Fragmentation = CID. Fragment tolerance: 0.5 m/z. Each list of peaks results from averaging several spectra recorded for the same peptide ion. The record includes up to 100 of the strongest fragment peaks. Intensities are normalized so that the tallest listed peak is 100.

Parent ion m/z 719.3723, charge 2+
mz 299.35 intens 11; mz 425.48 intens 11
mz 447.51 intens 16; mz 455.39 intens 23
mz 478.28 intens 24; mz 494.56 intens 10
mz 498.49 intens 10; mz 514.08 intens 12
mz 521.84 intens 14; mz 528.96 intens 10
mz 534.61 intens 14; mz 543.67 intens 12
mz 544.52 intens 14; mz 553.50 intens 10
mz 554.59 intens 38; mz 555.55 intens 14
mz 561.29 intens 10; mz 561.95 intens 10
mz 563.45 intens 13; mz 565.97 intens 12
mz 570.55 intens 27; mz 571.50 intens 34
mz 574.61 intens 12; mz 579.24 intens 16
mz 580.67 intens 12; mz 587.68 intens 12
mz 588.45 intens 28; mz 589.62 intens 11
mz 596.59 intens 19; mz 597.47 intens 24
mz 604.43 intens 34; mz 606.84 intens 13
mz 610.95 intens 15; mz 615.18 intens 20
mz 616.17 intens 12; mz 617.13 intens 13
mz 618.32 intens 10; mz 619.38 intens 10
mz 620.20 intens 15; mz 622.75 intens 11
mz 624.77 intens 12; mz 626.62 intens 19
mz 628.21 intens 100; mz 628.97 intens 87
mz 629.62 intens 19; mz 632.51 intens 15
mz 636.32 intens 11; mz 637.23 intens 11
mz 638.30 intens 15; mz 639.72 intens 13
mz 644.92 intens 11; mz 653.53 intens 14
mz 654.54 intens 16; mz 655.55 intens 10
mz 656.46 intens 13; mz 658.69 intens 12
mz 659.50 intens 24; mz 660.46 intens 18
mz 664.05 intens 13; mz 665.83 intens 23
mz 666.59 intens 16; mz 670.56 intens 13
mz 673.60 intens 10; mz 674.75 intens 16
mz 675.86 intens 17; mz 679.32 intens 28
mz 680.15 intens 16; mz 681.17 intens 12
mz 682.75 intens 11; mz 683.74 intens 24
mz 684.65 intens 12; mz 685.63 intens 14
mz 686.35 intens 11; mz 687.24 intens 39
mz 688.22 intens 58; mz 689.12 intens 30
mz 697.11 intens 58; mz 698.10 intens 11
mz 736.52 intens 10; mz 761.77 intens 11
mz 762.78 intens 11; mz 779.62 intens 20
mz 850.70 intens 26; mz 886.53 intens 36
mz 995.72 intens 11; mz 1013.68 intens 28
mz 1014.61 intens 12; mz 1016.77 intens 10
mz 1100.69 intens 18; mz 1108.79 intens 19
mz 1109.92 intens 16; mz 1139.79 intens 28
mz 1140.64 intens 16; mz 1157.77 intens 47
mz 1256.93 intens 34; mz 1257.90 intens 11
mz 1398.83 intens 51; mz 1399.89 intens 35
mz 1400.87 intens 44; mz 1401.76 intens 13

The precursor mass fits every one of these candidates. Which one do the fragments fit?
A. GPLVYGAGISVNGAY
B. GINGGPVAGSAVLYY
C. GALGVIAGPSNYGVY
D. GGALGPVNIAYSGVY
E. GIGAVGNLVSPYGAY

Option D. How many b and y ions match? 4 for A, 3 for B, 8 for C, 13 for D and 6 for E.

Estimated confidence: confident, 99%
Annotation:
  299.35 b4
  425.48 y4 or a6
  588.45 y5
  589.62 y5+i
  659.50 y6
  779.62 b9
  850.70 b10
  886.53 y8
  995.72 b11-H2O
  1013.68 b11
  1014.61 b11+i
  1100.69 b12
  1139.79 y11
  1140.64 y11+i
  1157.77 b13
  1256.93 b14
  1257.90 b14+i